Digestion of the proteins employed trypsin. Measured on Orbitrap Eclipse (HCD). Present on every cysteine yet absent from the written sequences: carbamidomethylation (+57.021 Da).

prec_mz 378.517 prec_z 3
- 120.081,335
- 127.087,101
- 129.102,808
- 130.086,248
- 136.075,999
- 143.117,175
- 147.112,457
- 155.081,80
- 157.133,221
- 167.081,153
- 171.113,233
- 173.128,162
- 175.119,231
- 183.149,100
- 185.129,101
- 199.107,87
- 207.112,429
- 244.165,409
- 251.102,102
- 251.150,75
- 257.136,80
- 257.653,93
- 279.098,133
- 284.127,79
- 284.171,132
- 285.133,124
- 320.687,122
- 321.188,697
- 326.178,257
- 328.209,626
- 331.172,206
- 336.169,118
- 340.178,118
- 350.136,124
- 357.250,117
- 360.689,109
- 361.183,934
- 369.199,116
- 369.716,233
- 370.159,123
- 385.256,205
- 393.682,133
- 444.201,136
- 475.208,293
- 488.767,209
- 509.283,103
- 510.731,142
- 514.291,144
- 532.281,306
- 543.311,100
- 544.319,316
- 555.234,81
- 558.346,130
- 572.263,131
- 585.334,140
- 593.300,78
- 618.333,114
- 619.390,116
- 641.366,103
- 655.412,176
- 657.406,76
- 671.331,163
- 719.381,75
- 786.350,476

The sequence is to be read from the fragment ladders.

A neutral mass of 1132.529 Da follows from the precursor at m/z 378.517 with charge 3+.

y fragments, read from the C-terminus, starting with one water and one proton (19.018):
y1 147.112: +128.094 = K
y2 284.171: +137.059 = H
y3 444.201: +160.030 = C(+57.02)
y4 572.263: +128.062 = Q
y5 671.331: +99.068 = V
y6 786.350: +115.019 = D
MH+ exceeds the last y ion by 347.19, corresponding to residues left unassigned

These singly charged ions give only part of the sequence: {347.19}DVQCHK.

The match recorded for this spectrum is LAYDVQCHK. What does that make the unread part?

347.19 Da is LAY, whose residues add up to 347.185.
The peptide's calculated mass is 1132.534 Da.

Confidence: 0.99
Explained peaks: 129.102 [y1-H2O], 130.086 [y1-NH3], 136.075 [immonium Y], 147.112 [y1], 157.133 [a2], 185.129 [b2], 284.171 [y2], 336.169 [y5++], 350.136 [int(AYD)], 393.682 [y6++], 444.201 [y3], 475.208 [y7++], 510.731 [y8++], 555.234 [y4-NH3], 572.263 [y4], 671.331 [y5], 786.350 [y6]